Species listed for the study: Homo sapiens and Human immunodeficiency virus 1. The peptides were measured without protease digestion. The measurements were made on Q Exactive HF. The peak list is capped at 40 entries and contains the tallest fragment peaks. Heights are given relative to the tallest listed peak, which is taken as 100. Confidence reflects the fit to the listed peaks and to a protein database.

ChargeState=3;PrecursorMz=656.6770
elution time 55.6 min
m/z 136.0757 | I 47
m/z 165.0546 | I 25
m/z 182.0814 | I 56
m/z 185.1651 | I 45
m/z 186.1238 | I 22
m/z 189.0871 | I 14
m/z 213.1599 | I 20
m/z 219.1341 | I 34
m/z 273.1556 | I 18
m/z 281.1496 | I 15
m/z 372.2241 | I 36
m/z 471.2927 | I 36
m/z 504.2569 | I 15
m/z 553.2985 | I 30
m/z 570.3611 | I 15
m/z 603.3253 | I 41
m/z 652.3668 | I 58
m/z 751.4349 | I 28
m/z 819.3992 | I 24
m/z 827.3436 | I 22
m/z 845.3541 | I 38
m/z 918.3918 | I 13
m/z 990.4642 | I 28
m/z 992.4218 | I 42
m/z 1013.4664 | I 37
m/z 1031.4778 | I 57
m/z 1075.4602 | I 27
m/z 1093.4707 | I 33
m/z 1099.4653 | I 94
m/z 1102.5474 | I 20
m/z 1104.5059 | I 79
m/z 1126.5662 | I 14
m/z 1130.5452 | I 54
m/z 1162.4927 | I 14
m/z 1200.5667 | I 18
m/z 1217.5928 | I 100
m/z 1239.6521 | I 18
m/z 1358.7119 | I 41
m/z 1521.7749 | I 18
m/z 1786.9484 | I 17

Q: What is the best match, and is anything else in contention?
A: RAFEVSENGNLVVSGKVY
Certainty: 0.99

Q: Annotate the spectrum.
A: 182.0814: y1 | 281.1496: y2 | 553.2985: y5 | 652.3668: y6 | 751.4349: y7 | 504.2569: b4 | 603.3253: b5 | 819.3992: b7 | 990.4642: b9 | 1104.5059: b10 | 1217.5928: b11 | 1786.9484: b17 | 1200.5667: b11-NH3 | 185.1651: int(LV-CO) | 186.1238: int(GK) | 213.1599: int(LV) | 273.1556: int(SGK) | 372.2241: int(VSGK) | 136.0757: Y immonium

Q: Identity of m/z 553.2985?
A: At m/z 553.2985: y5, corresponding to the last 5 residues (SGKVY), charge 1+.